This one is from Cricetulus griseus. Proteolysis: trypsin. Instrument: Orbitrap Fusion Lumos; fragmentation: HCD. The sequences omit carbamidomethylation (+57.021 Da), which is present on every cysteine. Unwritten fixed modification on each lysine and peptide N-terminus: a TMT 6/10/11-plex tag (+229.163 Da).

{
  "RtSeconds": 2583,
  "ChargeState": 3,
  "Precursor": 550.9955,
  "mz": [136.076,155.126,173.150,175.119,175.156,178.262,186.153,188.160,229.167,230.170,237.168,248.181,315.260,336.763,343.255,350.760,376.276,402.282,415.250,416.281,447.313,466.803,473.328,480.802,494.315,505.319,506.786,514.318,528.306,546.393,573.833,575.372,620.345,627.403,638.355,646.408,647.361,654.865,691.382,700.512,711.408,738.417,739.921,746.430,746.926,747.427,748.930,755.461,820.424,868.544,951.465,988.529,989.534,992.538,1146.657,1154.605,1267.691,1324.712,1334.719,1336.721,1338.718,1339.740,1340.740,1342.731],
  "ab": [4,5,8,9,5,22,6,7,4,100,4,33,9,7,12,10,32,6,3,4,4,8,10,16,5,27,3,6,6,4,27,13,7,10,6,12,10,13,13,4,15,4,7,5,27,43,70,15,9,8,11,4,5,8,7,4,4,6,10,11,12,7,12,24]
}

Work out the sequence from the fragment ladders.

In neutral form, the 3+ precursor at m/z 550.9955 has a mass of 1649.965 Da.

Series: y; read from: C-terminus; start: water plus a proton (19.018):
y1 376.276: +357.258 = K(+229.16)
y2 505.319: +129.043 = E
y3 620.345: +115.026 = D
y4 691.382: +71.037 = A
y5 820.424: +129.042 = E
y6 951.465: +131.041 = M
The last y ion falls 699.51 short of MH+, which corresponds to possibly K(+229.16) + L/I, after taking off the terminal +229.16

b ladder, read from the N-terminal end, beginning with a proton (1.007):
b1 343.255: +342.248 = L/I with the terminal +229.16
b2 700.512: +357.257 = K(+229.16)
b 1146.657: +446.145 = a gap of unknown composition
Going from the last b ion to the whole peptide (MH+ minus water): 486.30 = possibly E + K(+229.16)

The matching sequence is LKMEADEK, which has a calculated mass of 1649.963 Da. The mass differences alone cannot distinguish L from I.

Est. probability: 0.99
Annotated peaks:
376.28  y1
505.32  y2
620.35  y3
691.38  y4
820.42  y5
951.47  y6
654.87  y7^2
343.26  b1
700.51  b2
350.76  b2^2
416.28  b3^2
480.80  b4^2
1146.66  b6
573.83  b6^2
638.36  b7^2
315.26  a1
230.17  tag ion